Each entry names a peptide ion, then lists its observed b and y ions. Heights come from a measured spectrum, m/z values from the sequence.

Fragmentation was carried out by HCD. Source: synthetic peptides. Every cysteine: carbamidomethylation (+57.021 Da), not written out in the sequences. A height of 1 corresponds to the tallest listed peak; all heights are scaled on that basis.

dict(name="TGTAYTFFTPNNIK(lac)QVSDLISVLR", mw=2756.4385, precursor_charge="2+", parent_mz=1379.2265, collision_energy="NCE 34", m_z=[159.076,175.119,260.124,288.203,331.161,387.271,474.303,494.225,587.388,595.272,700.472,742.341,815.499,884.502,902.531,990.457,1001.599,1129.658,1329.774,1442.858,1556.901,1670.944,1767.996,1869.044], rel=[0.039,0.133,0.067,0.110,0.084,0.056,0.275,0.060,0.102,0.048,0.389,0.047,0.093,0.027,0.296,0.044,0.178,0.230,0.383,0.090,0.075,0.045,1.000,0.238], annotation=["b2","y1","b3","y2","b4","y3","y4","b5","y5","b6","y6","b7","y7","y15²⁺","y8","b9","y9","y10","y11","y12","y13","y14","y15","y16"])

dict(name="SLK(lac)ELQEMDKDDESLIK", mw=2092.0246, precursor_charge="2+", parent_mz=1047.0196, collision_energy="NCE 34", m_z=[147.113,201.123,260.197,373.281,401.239,460.313,530.282,589.356,643.366,704.383,752.845,782.382,819.409,860.883,900.467,947.504,1031.508,1062.531,1193.572,1322.614,1450.673,1504.684,1563.757,1633.726,1692.800], rel=[0.432,0.233,0.382,0.081,1.000,0.239,0.617,0.191,0.151,0.252,0.064,0.102,0.169,0.062,0.128,0.236,0.362,0.195,0.321,0.329,0.246,0.094,0.185,0.076,0.103], annotation=["y1","b2","y2","y3","b3","y4","b4","y5","b5","y6","b12²⁺","y13²⁺","y7","b14²⁺","b7","y8","b8","y9","y10","y11","y12","b12","y13","b13","y14"])

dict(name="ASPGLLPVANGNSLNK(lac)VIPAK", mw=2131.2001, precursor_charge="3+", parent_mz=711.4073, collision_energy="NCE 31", m_z=[147.113,159.076,218.150,256.129,313.151,315.203,426.235,428.287,539.319,636.372,699.391,727.471,735.440,797.452,806.477,841.514,920.520,954.598,977.541,987.573,993.555,1041.630,1178.616,1212.695,1291.700,1326.738,1397.775,1405.743,1605.859], rel=[0.333,0.178,0.075,0.014,0.096,1.000,0.148,0.169,0.052,0.014,0.020,0.061,0.015,0.079,0.013,0.183,0.019,0.079,0.006,0.007,0.053,0.032,0.006,0.020,0.045,0.029,0.011,0.009,0.013], annotation=["y1","b2","y2","b3","b4","y3","b5","y4","b6","b7","y13²⁺","y6","b8","y15²⁺","b9","y7","b10","y8","b11","y19²⁺","b20²⁺","y9","b13","y11","b14","y12","y13","b15","b16"])

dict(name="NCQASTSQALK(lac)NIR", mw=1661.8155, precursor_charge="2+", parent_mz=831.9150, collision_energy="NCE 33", m_z=[175.119,288.203,402.246,602.362,715.446,786.483,914.542,1001.574,1102.621,1189.654,1260.691,1261.584,1388.749], rel=[1.000,0.146,0.291,0.186,0.140,0.335,0.312,0.328,0.372,0.892,0.684,0.769,0.185], annotation=["y1","y2","y3","y4","y5","y6","y7","y8","y9","y10","y11","b11","y12"])

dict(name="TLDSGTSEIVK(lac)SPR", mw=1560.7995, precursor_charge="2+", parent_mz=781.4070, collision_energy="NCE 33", m_z=[175.119,215.139,272.172,330.166,359.204,417.198,559.320,575.267,658.388,771.472,900.515,987.547,1088.595,1145.616,1232.648,1347.675], rel=[0.246,0.539,0.219,0.303,0.628,0.074,0.532,0.078,0.725,0.500,0.459,0.908,0.411,0.542,0.639,1.000], annotation=["y1","b2","y2","b3","y3","b4","y4","b6","y5","y6","y7","y8","y9","y10","y11","y12"])

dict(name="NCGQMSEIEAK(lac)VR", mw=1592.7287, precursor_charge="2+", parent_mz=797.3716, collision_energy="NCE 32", m_z=[175.119,274.187,275.081,332.102,394.237,460.161,474.303,545.341,660.335,660.782,674.383,710.316,787.467,916.510,1003.542,1134.582,1262.641,1319.662], rel=[0.492,0.138,0.027,0.897,0.012,0.002,0.189,0.291,0.011,0.018,0.414,0.002,0.417,0.385,1.000,0.849,0.158,0.605], annotation=["y1","y2","b2","b3","y6²⁺","b4","y3","y4","y11²⁺","b11²⁺","y5","b12²⁺","y6","y7","y8","y9","y10","y11"])

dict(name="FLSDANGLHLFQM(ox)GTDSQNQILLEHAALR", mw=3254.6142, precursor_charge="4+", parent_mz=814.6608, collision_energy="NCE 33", m_z=[175.119,261.160,288.203,348.192,359.240,405.235,430.277,461.777,518.319,567.336,582.348,696.379,746.915,804.429,809.463,883.463,922.547,955.463,999.161,1035.631,1036.856,1068.547,1094.544,1163.690,1277.732], rel=[0.460,0.522,0.106,0.062,0.086,0.071,0.228,0.136,0.046,0.294,0.046,0.414,0.090,0.106,0.568,0.135,1.000,0.166,0.107,0.408,0.059,0.103,0.118,0.177,0.446], annotation=["y1","b2","y2","b3","y3","y7²⁺","y4","y8²⁺","y9²⁺","y5","y10²⁺","y6","y13²⁺","y14²⁺","y7","y16²⁺","y8","b9","y27³⁺","y9","y28³⁺","b10","y19²⁺","y10","y11"])

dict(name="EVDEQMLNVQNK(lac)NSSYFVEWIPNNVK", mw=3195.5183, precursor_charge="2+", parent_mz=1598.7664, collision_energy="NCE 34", m_z=[147.113,246.181,344.145,360.224,473.188,474.267,571.320,601.246,684.404,732.287,845.371,870.483,959.414,999.526,1058.482,1098.594,1245.663,1408.726,1495.758,1582.790], rel=[0.009,0.016,0.025,0.078,0.021,0.035,1.000,0.050,0.139,0.078,0.037,0.064,0.014,0.083,0.039,0.028,0.034,0.016,0.012,0.017], annotation=["y1","y2","b3","y3","b4","y4","y5","b5","y6","b6","b7","y7","b8","y8","b9","y9","y10","y11","y12","y13"])

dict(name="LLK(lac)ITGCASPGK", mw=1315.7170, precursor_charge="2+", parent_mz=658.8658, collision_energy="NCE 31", m_z=[147.113,204.134,227.175,301.187,338.658,388.219,427.292,459.256,540.376,545.782,619.287,641.423,676.308,698.445,858.475,890.440,1090.556,1113.597], rel=[0.094,0.128,0.290,0.875,0.001,0.277,1.000,0.086,0.062,0.001,0.015,0.041,0.075,0.003,0.002,0.001,0.001,0.001], annotation=["y1","y2","b2","y3","y7²⁺","y4","b3","y5","b4","y10²⁺","y6","b5","y7","b6","b7","y9","y10","b10"])

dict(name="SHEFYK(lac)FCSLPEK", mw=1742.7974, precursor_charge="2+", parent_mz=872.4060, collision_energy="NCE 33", m_z=[147.113,225.098,276.155,354.141,373.208,432.698,486.292,501.209,506.232,573.324,664.273,864.389,1011.457], rel=[0.153,1.000,0.105,0.555,0.775,0.030,0.105,0.181,0.020,0.057,0.122,0.211,0.124], annotation=["y1","b2","y2","b3","y3","b6²⁺","y4","b4","b7²⁺","y5","b5","b6","b7"])

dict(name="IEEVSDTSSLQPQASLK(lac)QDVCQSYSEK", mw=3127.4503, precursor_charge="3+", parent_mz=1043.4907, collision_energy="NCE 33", m_z=[147.113,243.134,363.187,372.177,526.251,613.283,741.341,774.352,1243.526,1286.611], rel=[0.781,0.920,0.745,0.860,0.565,0.695,0.380,0.315,1.000,0.262], annotation=["y1","b2","y3","b3","y4","y5","y6","b7","y10","b12"])